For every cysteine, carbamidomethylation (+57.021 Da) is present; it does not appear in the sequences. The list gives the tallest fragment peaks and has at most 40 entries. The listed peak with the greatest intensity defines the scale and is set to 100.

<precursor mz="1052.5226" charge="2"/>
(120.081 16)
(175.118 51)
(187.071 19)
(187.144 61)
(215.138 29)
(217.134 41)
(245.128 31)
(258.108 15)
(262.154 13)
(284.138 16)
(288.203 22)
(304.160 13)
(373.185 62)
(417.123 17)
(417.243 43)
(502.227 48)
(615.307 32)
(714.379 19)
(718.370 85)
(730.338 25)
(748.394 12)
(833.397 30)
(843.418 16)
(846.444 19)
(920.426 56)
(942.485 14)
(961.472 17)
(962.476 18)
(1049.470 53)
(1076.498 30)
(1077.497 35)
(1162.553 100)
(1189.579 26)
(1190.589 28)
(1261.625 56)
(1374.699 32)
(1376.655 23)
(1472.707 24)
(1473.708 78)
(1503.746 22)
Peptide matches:
1. LDPFQELVLESN[Deamidated]SVDELR: secure
Chemical formula: C92H146N22O34 | Intensity explained: 70% | Neutral mass: 2103.031 Da
What each peak is:
m/z 1162.553: y10
m/z 718.370: y6
m/z 1473.708: b13
m/z 373.185: PFQ internal
m/z 1261.625: y11
m/z 920.426: y8
m/z 1049.470: y9
m/z 175.118: y1
m/z 502.227: PFQE internal
m/z 417.243: y3
m/z 217.134: PF-CO internal
m/z 615.307: PFQEL internal
m/z 1374.699: y12
m/z 245.128: PF internal
m/z 833.397: y7
m/z 730.338: b6
m/z 288.203: y2
m/z 1503.746: y13
m/z 714.379: PFQELV internal
m/z 120.081: immonium F
m/z 843.418: b7
m/z 258.108: QE internal
m/z 942.485: b8

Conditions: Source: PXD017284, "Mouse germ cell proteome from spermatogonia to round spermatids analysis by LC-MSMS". The sample originates from Mus musculus. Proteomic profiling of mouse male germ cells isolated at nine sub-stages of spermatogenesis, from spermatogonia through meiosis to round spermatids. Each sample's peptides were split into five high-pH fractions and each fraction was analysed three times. Proteolytic enzyme: trypsin. The measurements used Q Exactive HF as the mass spectrometer and HCD for fragmentation.